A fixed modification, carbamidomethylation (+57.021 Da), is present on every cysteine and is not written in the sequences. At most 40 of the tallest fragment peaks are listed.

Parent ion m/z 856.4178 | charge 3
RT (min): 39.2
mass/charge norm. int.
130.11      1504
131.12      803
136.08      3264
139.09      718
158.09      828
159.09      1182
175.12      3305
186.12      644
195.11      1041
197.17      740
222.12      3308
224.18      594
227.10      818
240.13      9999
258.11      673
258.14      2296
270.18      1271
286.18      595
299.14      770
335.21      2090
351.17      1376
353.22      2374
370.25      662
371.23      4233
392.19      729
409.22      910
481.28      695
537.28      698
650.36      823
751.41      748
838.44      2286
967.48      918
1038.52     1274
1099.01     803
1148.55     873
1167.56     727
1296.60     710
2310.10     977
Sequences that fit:
* EKLQEEMVQREEAESTLQSFR (0.99)
Mods: none; Chemical formula: C107H175N31O40S; Calculated mass: 2566.2333 Da; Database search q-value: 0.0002; Organism: Equus caballus; Neutral mass: 2566.232 Da; Order not shown by the fragments: E1-K2, Q4-R10, S19-F20
Peak annotations: 240.13 (b2-H2O); 371.23 (b3); 175.12 (y1); 353.22 (b3-H2O); 258.14 (b2); 838.44 (y7); 1038.52 (y9); 2310.10 (y19); 967.48 (y8); 409.22 (y3); 158.09 (y1-NH3); 650.36 (y5); 1099.01 (y18^2); 751.41 (y6); 392.19 (y3-NH3); 1167.56 (y10); 1296.60 (y11); 537.28 (y4); 481.28 (b4-H2O); 258.11 (int(QE)); 370.25 (int(KLQ))

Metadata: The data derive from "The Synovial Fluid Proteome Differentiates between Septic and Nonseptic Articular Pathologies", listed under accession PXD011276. Sampled organism(s): Equus caballus. Sample details: material: synovial fluid; health: healthy; collection: post mortem, abattoir; extract: ProteoMiner low-abundance protein enrichment, on-bead tryptic digest. Digestion enzyme: trypsin. MS/MS acquired on Q Exactive.